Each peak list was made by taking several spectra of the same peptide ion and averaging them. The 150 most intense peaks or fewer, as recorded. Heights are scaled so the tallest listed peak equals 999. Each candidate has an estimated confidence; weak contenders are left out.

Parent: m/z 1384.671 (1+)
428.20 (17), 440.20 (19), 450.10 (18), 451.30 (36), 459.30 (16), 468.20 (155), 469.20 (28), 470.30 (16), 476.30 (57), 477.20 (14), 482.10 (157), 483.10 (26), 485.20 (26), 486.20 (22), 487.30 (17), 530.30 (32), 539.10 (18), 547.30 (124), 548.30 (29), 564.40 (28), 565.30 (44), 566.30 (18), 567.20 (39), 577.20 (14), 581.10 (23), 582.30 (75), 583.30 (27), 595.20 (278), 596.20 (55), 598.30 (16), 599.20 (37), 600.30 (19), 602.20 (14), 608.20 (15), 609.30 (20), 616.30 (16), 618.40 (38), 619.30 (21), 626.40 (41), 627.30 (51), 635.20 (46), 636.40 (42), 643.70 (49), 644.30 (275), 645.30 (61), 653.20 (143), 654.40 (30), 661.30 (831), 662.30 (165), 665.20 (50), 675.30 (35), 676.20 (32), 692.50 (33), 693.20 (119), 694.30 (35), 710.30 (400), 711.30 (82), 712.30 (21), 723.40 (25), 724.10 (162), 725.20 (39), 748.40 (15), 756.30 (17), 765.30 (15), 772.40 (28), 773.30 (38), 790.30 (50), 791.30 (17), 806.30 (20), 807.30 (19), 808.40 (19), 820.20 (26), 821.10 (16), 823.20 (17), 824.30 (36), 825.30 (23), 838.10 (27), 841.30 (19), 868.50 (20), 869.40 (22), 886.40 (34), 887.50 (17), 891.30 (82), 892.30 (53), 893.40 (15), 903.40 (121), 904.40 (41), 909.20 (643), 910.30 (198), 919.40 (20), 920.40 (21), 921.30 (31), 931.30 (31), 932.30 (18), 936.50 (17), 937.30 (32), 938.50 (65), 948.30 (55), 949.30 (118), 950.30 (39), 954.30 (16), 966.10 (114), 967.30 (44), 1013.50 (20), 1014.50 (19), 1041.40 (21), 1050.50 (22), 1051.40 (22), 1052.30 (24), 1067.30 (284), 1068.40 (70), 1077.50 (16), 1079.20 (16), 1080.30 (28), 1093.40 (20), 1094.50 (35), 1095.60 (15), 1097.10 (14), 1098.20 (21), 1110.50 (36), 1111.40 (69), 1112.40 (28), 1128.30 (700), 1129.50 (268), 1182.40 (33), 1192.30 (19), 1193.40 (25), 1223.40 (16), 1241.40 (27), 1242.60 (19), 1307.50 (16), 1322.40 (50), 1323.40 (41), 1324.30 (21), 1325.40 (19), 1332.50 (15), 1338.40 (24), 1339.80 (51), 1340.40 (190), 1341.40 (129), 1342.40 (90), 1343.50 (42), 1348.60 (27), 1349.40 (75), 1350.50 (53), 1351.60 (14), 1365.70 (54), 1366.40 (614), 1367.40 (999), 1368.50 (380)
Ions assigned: y5 (547.30), y6 (661.30), y8 (903.40), y10 (1128.30), b4 (482.10), b5 (595.20), b6 (724.10), b8 (909.20), b9 (966.10), y6-NH3 (644.30), b8-H2O (891.30), precursor-H2O (1366.40), precursor-NH3 (1367.40), b4 isotope (483.10), y5 isotope (548.30), b5 isotope (596.20), y6-NH3 isotope (645.30), y6 isotope (662.30), b6 isotope (725.20), b8-H2O isotope (892.30), y8 isotope (904.40), b8 isotope (910.30), y10 isotope (1129.50)
Plausible peptides:
1) C[Pyro-carbamidomethyl]LPQLENAGMLR, 99%
Modifications: cyclised carbamidomethylation on C1; Calculated mass: 1383.6639 Da; Explained intensity: 53%; Cleavages seen: 7 of 11; Order taken from the database: C1-L2, P3-Q4, M10-R12

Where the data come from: Derived from Escherichia coli. Fragmentation was carried out by CID. Expect fragment mass errors of up to 0.5 m/z.